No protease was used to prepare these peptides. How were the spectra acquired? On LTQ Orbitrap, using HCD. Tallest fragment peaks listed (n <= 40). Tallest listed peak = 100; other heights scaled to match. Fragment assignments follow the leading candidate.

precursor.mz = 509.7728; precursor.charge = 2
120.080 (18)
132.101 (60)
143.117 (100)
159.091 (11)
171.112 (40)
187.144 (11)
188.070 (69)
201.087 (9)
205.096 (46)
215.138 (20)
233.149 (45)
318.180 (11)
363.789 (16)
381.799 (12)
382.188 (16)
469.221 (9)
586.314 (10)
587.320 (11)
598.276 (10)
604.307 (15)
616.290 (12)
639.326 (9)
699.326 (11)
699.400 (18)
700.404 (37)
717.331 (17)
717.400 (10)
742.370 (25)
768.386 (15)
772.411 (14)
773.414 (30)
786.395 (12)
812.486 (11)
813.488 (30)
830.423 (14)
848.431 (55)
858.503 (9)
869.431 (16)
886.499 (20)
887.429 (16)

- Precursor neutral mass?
  It is 1017.531 Da, since (m/z − 1.00728) × 2 gives that value.

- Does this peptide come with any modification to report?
  No modification to report.

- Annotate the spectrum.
  120.080 = F immonium; 132.101 = y(1); 143.117 = a(2); 171.112 = b(2); 215.138 = y(2)-18; 233.149 = y(2); 382.188 = int(MLH); 469.221 = int(MLHS); 604.307 = y(5); 639.326 = b(6); 768.386 = b(7)-18; 786.395 = b(7); 830.423 = y(7)-18; 848.431 = y(7); 869.431 = b(8)-18

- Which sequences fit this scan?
  AVMLHSFTL (confidence 0.99)

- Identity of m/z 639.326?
  The annotation at m/z 639.326 is b(6), which stands for the first 6 residues (AVMLHS), charge 1+.

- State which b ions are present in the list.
  b2, b6 and b7.